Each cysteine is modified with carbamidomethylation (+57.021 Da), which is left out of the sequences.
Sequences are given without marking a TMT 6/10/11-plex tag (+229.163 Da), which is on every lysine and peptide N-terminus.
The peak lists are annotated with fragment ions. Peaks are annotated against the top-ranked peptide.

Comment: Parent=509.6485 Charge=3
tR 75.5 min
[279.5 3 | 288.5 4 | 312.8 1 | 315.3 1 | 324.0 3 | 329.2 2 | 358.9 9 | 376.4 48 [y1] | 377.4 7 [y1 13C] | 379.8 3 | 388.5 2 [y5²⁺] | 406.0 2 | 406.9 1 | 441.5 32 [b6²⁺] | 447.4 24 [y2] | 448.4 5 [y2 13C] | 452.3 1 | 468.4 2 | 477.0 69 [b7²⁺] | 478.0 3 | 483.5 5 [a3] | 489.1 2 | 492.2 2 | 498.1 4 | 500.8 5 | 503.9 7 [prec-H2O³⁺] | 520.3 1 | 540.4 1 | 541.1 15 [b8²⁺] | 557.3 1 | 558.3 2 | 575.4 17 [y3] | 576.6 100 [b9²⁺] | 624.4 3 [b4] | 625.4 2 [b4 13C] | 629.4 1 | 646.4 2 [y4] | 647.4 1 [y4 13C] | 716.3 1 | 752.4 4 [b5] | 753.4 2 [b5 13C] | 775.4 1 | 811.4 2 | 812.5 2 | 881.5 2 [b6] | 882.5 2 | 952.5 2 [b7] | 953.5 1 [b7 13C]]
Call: APLLQEAQAK (confidence 99%)
Modified residues: only the fixed ones | Elemental formula: C63[13C]8H121N15[15N]2O19 | Matched intensity: 85% | Bonds covered: 6 of 9 | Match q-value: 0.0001 | Source protein: 5'-nucleotidase domain-containing protein 3 (Nt5dc3, Q3UHB1) | Residues: 537-546 | Taxon: Mus musculus | Stretches of unproven order: A1-L4

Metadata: The specimen is from Mus musculus. For digestion, trypsin was used. MS2 fragmentation method: CID. Fragments were measured at unit resolution, so match them within 0.5 m/z.